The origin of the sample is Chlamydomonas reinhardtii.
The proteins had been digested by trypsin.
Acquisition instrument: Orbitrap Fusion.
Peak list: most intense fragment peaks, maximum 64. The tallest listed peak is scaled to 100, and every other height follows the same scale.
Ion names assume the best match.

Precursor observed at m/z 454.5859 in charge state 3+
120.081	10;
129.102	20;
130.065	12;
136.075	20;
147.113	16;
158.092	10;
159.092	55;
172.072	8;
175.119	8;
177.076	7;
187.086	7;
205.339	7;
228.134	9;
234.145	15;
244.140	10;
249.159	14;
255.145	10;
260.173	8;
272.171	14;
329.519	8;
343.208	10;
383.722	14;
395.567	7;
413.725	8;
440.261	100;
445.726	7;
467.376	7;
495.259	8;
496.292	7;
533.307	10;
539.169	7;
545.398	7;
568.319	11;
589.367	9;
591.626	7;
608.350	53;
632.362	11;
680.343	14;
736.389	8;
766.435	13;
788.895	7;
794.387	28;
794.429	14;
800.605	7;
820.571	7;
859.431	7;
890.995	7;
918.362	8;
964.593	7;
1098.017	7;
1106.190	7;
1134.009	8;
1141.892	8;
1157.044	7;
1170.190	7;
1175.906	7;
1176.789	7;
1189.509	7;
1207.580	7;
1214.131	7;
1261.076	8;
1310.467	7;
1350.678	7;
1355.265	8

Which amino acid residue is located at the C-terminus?
Arginine, written R.

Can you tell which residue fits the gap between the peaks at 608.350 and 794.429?
Observed 186.079, residue mass 186.079, matched to tryptophan (W).

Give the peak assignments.
175.119 → y1 +R
272.171 → y2 +P
343.208 → y3 +A
440.261 → y4 +P
568.319 → y5 +Q
244.140 → b2 +SR
608.350 → b6
794.429 → b7 +W
158.092 → y1-NH3
255.145 → y2-NH3
794.387 → y7-NH3
766.435 → a7
159.092 → immonium W

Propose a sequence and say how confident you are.
1) SRPLPGWQPAPR | firm

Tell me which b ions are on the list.
b2, b6 and b7.

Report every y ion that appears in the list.
y1, y2, y3, y4 and y5.